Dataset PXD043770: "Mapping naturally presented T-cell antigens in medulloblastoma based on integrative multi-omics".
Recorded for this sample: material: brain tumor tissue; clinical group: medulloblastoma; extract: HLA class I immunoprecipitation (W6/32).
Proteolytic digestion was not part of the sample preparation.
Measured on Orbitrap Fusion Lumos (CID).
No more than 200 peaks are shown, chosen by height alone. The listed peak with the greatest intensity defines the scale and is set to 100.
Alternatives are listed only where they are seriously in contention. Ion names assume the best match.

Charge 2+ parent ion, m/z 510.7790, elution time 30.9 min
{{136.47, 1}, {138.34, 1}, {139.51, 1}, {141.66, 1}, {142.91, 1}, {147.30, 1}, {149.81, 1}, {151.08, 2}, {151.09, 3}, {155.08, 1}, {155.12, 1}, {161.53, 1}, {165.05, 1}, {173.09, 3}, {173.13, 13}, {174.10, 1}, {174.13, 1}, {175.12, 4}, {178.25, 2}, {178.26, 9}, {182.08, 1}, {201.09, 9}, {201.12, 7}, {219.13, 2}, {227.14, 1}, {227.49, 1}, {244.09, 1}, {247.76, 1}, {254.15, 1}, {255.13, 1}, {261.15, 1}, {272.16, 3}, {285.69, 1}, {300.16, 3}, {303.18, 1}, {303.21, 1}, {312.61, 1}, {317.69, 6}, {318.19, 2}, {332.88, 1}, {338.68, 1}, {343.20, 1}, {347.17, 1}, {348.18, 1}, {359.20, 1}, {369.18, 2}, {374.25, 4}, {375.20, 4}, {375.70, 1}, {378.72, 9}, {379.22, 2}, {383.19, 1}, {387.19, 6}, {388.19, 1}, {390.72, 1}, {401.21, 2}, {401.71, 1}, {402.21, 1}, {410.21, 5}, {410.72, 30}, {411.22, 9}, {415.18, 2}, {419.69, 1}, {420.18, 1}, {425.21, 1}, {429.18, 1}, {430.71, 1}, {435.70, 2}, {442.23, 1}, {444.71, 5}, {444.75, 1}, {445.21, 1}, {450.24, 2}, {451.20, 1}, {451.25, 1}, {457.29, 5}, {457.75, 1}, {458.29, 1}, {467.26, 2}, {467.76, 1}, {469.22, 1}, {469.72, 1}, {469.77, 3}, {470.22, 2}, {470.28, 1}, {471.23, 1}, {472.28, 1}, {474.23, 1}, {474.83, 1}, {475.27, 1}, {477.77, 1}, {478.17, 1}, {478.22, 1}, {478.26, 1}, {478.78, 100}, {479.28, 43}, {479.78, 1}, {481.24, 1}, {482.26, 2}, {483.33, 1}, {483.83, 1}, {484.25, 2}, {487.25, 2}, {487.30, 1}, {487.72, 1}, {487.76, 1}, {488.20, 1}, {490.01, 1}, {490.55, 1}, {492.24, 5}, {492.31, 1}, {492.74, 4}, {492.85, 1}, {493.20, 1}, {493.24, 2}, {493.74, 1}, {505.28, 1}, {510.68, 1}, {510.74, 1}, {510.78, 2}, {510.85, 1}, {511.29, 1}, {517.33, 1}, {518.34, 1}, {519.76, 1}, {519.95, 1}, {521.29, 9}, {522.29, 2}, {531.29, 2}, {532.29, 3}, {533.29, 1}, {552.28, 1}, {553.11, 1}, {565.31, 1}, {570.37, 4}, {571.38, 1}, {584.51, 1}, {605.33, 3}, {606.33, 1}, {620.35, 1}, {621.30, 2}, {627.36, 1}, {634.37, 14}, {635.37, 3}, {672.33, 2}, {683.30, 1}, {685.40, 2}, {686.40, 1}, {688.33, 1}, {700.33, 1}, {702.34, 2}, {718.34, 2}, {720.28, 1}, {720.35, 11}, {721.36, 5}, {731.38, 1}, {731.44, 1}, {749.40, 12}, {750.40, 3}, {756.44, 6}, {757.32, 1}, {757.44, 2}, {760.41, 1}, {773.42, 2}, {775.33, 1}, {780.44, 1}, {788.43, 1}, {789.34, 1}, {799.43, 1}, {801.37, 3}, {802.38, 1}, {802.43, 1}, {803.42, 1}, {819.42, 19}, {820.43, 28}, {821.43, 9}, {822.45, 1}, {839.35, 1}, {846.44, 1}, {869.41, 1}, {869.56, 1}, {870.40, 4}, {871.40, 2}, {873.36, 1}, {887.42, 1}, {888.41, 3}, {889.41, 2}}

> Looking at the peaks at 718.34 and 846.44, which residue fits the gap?
Gap: 128.10 | Match: lysine (K) | Residue mass: 128.09

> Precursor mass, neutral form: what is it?
First m/z − 1.00728, then × 2: 1019.543 Da.

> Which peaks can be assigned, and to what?
y1 at 175.12 | y2 at 303.21 | y3 at 374.25 | y4 at 521.29 | y4(2+) at 261.15 | y5 at 634.37 | y5(2+) at 317.69 | y6 at 749.40 | y6(2+) at 375.20 | y7 at 820.43 | y7(2+) at 410.72 | y8(2+) at 467.26 | b2 at 201.12 | b3 at 272.16 | b4 at 387.19 | b7 at 718.34 | b8 at 846.44 | y4-64 at 457.29 | y5-64 at 570.37 | y5-64(2+) at 285.69 | y6-64 at 685.40 | y6-18 at 731.38 | y6-64(2+) at 343.20 | y7-64 at 756.44 | y7-18 at 802.43 | y7-17 at 803.42 | y7-64(2+) at 378.72 | b3-18 at 254.15 | b4-18 at 369.18 | b5-18 at 482.26 | b7-18 at 700.33 | a2 at 173.13 | prec-64(2+) at 478.78 | prec(2+) at 510.78 | internal LAD at 300.16 | internal M(ox)AK at 347.17 | a2 M+1 at 174.13 | y5(2+) M+1 at 318.19 | y6(2+) M+1 at 375.70 | y7-64(2+) M+1 at 379.22 | b4 M+1 at 388.19 | y7(2+) M+1 at 411.22 | y4-64 M+1 at 458.29 | y8(2+) M+1 at 467.76 | prec-64(2+) M+1 at 479.28 | prec-64(2+) M+2 at 479.78 | y4 M+1 at 522.29 | y5-64 M+1 at 571.38 | y5 M+1 at 635.37 | y6-64 M+1 at 686.40 | y6 M+1 at 750.40 | y7-64 M+1 at 757.44 | y7 M+1 at 821.43

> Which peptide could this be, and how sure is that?
SLADIM(ox)AKR, confident, 99%

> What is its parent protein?
Large ribosomal subunit protein eL24 (RPL24, P83731), residues 86 to 94.

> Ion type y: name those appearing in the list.
y1, y2, y3, y4, y5, y6, y7 and y8.

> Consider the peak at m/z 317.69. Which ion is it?
m/z 317.69: y5(2+), the last 5 residues (IMAKR), charge 2+.

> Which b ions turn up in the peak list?
b2, b3, b4, b7 and b8.